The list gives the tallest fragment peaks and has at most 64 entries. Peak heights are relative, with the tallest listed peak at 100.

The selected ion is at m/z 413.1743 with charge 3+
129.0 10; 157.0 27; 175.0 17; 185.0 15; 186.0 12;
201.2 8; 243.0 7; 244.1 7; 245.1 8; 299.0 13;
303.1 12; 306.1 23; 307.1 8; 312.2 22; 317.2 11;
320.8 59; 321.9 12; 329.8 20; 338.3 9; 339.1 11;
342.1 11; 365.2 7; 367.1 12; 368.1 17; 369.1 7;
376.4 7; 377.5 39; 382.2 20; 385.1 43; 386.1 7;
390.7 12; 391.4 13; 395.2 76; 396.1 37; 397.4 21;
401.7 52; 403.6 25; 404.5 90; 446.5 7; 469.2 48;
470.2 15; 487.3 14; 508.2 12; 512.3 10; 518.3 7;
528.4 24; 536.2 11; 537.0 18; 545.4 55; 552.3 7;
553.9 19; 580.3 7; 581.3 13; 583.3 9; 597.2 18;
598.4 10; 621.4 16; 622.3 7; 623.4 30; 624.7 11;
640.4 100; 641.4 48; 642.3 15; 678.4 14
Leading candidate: MQHDEQYMR, probability 0.99
PTMs: none; Monoisotopic mass: 1236.5016 Da; Mass error: -0.4 ppm; Cleavages seen: 6 of 8; Protein match: Riboflavin biosynthesis protein RibD (HNR31_000058, A0A7W0BWE1); Residues: 1-9
Peaks accounted for: 469.2 y3, 385.1 b6 2+, 306.1 y2, 553.9 y8 2+, 597.2 y4, 175.0 y1, 470.2 y3 13C, 512.3 b4, 243.0 b2-NH3, 580.3 y4-NH3, 376.4 b6-H2O 2+

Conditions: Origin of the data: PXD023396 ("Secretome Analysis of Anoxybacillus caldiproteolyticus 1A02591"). Organism of origin: Thermaerobacillus caldiproteolyticus. Experimental condition: strain: 1A02591; material: culture supernatant (secretome); medium: casein medium (0.3% casein, 0.2% yeast extract, artificial seawater, pH 7.5); time: 12 h growth at 55°C; extract: TCA/acetone precipitated proteins, trypsin digest; genome: JAEILW000000000. Protease: trypsin. The mass spectrometer used was LTQ Orbitrap Elite, with CID as the fragmentation method. Fragment tolerance: 0.5 m/z.